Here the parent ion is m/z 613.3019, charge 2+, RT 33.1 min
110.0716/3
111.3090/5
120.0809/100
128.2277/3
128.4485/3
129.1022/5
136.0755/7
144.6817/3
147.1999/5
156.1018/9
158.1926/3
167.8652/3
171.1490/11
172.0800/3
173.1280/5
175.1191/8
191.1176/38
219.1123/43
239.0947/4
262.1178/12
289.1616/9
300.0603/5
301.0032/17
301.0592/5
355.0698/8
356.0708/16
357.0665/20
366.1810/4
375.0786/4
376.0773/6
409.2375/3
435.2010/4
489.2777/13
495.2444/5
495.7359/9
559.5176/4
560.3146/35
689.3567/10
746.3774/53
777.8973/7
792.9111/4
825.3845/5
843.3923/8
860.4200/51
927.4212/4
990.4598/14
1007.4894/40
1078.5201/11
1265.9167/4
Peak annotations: 120.0809 (imm(F)) | 746.3774 (y6) | 860.4200 (y7) | 219.1123 (b2) | 1007.4894 (y8) | 191.1176 (a2) | 560.3146 (y4) | 990.4598 (y8-NH3) | 489.2777 (y3) | 262.1178 (internal-FN) | 1078.5201 (y9) | 689.3567 (y5) | 495.7359 (y8-NH3++) | 289.1616 (y2) | 843.3923 (y7-NH3) | 175.1191 (y1) | 495.2444 (y8-H2O++) | 366.1810 (b3)
Sequence: FAFNGEAK[+72.0211]NR
Match probability: 90%
Close rivals: none
PTMs: lactylation on K8; Molecular formula: C54H80N16O17; Monoisotopic mass: 1224.5887 Da; Bonds covered: 9 of 9; Measured neutral mass: 1224.589 Da; Stretches of unproven order: none

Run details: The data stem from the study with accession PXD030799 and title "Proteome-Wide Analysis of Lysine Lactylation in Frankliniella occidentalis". The biological material was derived from Frankliniella sp. BIOUG14947-G11. Sample conditions: material: whole insect; extract: anti-lactyllysine immunoaffinity enrichment. Protein cleavage by trypsin. Which instrument and fragmentation? Q Exactive HF and HCD.